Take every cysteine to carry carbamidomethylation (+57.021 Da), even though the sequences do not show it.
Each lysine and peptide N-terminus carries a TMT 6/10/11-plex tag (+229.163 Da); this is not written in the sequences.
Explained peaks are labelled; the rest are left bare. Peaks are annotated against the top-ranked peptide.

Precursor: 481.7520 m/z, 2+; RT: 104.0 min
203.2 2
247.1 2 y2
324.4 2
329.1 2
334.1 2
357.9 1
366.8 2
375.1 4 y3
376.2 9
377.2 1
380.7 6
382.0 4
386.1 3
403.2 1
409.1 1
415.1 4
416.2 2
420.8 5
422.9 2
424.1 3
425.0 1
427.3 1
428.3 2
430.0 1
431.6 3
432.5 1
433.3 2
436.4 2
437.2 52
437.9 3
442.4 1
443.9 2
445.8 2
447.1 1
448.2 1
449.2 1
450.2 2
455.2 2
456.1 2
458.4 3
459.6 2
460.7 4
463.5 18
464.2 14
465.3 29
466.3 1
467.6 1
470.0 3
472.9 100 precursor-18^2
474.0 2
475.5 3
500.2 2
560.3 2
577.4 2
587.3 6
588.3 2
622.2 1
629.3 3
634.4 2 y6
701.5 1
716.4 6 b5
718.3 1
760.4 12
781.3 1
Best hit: VGSDQDL, 85%; or something unlisted, 15%
Molecular formula: C37[13C]4H68N9[15N]O16; Explained intensity: 31%; Bonds covered: 3 of 6; Termini: one end was not made by the enzyme; Order not shown by the fragments: G2-D4, D6-L7

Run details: The sample was obtained from Rattus norvegicus. Sample details: strain: Han Wistar (RjHan:WI); time: 12 weeks on diet; diet: CDAA and CSAA animals mixed in one TMT plex. Protease used: trypsin. The instrument in this experiment was Orbitrap Fusion Lumos; ions were fragmented by CID. Fragment m/z values are accurate only to about 0.5.